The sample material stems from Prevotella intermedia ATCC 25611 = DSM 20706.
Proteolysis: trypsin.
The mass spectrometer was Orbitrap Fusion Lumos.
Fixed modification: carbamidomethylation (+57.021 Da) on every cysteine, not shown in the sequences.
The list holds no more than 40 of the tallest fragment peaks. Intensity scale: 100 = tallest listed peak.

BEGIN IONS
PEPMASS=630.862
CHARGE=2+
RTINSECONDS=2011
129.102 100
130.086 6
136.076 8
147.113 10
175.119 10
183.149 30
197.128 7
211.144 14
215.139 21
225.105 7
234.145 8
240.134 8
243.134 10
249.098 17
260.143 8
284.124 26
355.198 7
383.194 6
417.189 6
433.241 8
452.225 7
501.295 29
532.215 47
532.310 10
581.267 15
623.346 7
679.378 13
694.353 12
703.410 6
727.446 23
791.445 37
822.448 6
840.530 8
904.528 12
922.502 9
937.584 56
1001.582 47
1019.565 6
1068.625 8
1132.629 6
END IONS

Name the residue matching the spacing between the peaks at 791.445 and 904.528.
Subtraction gives 113.083, which matches the residue mass of leucine or isoleucine (L/I) (113.084).

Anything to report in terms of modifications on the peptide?
Yes, this peptide has oxidation on M7.

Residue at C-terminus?
Residue: arginine (R).

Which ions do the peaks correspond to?
175.119 = y1 | 260.143 = b2 | 501.295 = y9^2 | 727.446 = y7-CH4SO | 791.445 = y7 | 840.530 = y8-CH4SO | 904.528 = y8 | 937.584 = y9-CH4SO | 1001.582 = y9 | 1068.625 = y10-CH4SO | 1132.629 = y10

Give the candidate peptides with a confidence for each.
KMPIGVM[+15.9949]VTLR 99%

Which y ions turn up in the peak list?
y1, y7, y8, y9 and y10.

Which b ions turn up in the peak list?
b2.